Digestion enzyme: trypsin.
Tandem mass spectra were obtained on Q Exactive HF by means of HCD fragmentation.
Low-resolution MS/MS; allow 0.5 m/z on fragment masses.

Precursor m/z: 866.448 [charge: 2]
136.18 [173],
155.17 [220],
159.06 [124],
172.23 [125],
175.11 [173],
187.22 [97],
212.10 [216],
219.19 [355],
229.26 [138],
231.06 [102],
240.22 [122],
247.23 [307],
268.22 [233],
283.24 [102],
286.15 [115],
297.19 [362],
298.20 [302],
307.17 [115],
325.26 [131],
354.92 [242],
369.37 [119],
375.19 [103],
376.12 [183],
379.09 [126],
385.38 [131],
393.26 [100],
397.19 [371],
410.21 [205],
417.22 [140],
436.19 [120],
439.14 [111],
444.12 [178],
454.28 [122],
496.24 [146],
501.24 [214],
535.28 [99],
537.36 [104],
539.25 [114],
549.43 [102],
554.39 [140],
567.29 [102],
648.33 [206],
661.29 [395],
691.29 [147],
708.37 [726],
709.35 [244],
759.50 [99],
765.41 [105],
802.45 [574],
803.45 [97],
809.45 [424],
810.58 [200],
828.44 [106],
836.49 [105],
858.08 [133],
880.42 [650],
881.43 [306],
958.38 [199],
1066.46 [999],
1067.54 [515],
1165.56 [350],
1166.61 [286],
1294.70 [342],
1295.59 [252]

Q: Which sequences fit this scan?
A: LGPGLEVWATPGHGGQR (confident)

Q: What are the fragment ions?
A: 159.06 [immonium W] | 175.11 [y1] | 240.22 [a3] | 268.22 [b3] | 286.15 [y2-NH3] | 297.19 [a4] | 307.17 [b4-H2O] | 325.26 [b4] | 410.21 [a5] | 417.22 [y4] | 537.36 [y5-NH3] | 539.25 [a6] | 554.39 [y5] | 567.29 [b6] | 691.29 [y7-NH3] | 708.37 [y7] | 709.35 [y7 iso1] | 809.45 [y8] | 810.58 [y8 iso1] | 880.42 [y9] | 881.43 [y9 iso1] | 1066.46 [y10] | 1067.54 [y10 iso1] | 1165.56 [y11] | 1166.61 [y11 iso1] | 1294.70 [y12] | 1295.59 [y12 iso1]